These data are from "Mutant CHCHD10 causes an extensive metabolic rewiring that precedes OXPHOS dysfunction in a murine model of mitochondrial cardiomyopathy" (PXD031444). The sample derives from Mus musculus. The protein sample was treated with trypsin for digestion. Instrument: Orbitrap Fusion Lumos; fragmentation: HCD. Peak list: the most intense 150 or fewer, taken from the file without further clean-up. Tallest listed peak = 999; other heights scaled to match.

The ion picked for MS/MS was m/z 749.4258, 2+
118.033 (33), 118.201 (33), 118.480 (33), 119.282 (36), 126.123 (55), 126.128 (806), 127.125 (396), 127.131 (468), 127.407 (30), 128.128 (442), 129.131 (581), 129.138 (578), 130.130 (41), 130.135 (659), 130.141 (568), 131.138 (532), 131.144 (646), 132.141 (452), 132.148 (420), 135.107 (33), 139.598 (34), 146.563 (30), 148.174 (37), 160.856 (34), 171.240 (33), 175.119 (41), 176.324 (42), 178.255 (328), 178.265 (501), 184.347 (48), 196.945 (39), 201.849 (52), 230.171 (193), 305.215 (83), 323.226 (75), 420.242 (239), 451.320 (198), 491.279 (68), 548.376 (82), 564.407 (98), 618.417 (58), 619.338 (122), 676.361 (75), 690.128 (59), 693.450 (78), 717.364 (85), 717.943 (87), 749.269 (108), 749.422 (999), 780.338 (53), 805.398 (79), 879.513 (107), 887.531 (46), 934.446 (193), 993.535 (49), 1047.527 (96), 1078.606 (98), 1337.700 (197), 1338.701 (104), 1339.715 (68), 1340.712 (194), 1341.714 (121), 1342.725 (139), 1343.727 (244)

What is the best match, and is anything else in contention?
(+304.21)-DAQGEELK(+304.21) - very strong

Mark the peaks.
126.123: reporter ion
126.128: reporter ion
127.125: reporter ion
127.131: reporter ion
128.128: reporter ion
129.131: reporter ion
129.138: reporter ion
130.130: reporter ion
130.135: reporter ion
130.141: reporter ion
131.138: reporter ion
131.144: reporter ion
132.141: reporter ion
132.148: reporter ion
305.215: whole tag
420.242: b_1
451.320: y_1
491.279: b_2
564.407: y_2
619.338: b_3
676.361: b_4
693.450: y_3
749.422: p(2+)
805.398: b_5
879.513: y_5
934.446: b_6
1047.527: b_7
1078.606: y_7

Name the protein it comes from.
ELKS/Rab6-interacting/CAST family member 1 (Erc1, Q99MI1), residues 451 to 458.